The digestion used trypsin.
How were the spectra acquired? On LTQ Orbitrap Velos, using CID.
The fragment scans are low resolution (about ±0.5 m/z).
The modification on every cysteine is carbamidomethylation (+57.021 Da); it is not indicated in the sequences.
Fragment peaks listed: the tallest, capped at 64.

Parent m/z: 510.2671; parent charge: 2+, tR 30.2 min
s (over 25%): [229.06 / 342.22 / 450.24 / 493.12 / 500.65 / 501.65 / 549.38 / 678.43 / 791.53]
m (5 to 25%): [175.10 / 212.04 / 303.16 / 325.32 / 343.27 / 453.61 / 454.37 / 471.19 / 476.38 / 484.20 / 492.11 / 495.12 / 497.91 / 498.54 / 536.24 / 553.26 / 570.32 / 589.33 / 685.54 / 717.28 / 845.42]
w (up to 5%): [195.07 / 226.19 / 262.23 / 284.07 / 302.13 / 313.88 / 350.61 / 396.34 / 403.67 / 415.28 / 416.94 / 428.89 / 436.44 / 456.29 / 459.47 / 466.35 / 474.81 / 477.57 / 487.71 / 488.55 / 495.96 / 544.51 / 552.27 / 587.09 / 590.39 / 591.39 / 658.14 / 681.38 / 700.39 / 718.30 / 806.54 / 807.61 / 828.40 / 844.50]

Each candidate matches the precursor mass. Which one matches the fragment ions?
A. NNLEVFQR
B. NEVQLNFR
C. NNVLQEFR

A, which is NNLEVFQR.

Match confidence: near certain, 99%
Peak annotations: 175.10 is y1 | 303.16 is y2 | 450.24 is y3 | 549.38 is y4 | 678.43 is y5 | 791.53 is y6 | 229.06 is b2 | 342.22 is b3 | 471.19 is b4 | 570.32 is b5 | 717.28 is b6 | 845.42 is b7 | 212.04 is b2-NH3 | 552.27 is b5-H2O | 553.26 is b5-NH3 | 700.39 is b6-NH3 | 828.40 is b7-NH3 | 501.65 is precursor-H2O²⁺